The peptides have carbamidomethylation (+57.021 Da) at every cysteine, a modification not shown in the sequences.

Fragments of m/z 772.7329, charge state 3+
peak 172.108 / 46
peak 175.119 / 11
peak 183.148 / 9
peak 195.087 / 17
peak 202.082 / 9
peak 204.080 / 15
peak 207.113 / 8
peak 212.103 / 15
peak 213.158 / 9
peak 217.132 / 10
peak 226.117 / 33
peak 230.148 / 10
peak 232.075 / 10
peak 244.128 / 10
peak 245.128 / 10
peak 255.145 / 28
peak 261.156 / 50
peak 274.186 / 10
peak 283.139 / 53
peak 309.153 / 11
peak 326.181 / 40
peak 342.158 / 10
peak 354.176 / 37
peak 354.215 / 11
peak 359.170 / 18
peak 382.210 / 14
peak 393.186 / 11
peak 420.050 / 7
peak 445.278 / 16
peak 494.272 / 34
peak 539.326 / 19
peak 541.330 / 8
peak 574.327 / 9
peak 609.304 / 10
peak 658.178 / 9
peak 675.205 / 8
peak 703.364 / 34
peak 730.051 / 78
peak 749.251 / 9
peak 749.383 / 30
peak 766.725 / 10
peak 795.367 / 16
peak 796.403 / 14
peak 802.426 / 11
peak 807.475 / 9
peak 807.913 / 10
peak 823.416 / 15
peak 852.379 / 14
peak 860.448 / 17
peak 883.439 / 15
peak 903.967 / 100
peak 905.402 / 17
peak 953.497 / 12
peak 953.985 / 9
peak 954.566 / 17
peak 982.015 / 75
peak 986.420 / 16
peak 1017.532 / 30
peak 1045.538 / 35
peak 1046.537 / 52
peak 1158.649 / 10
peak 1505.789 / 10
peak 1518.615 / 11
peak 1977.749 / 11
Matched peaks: {"y2 +NK": 261.156, "y4 +AL": 445.278, "y5 +E": 574.327, "y6 +E": 703.364, "y7 +V": 802.426, "y9 +DK": 1045.538, "y10 +L": 1158.649, "y16^2": 860.448, "y17^2 +S": 903.967, "y18^2 +V": 953.497, "y19^2 +G": 982.015, "y20^2 +A": 1017.532, "y22^3 +PG": 730.051, "b3 +AGP": 226.117, "b4 +G": 283.139, "b5 +A": 354.176, "b12": 883.439, "y2-17": 244.128, "y15-17^2": 823.416, "b6-18": 393.186, "b17-17^2": 749.383, "a4": 255.145, "a5": 326.181, "parent-18^3": 766.725, "internal-GPG": 212.103, "internal-PGAGV": 382.210}
Proposed sequence: AGPGAGVSGASAFQLDKVEEALNK 99%
Modified residues: none
Chemical formula: C100H162N28O35
Calculated monoisotopic mass: 2315.1757 Da
Precursor mass error: +0.5 ppm
Share of listed intensity explained: 60%
From protein: Putative vacuolar proton translocating ATPase subunit (TGGT1_290720, S7UQ16)
Protein positions: 163-186
Measured neutral mass: 2315.177 Da
Order not shown by the fragments: A1-G2, G9-A12, F13-Q14, D16-K17, A21-L22, N23-K24

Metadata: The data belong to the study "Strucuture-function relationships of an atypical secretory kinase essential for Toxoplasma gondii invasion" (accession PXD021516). The sample under study is from Toxoplasma gondii GT1. Peptides were generated by digestion with trypsin. Instrument | Q Exactive Plus.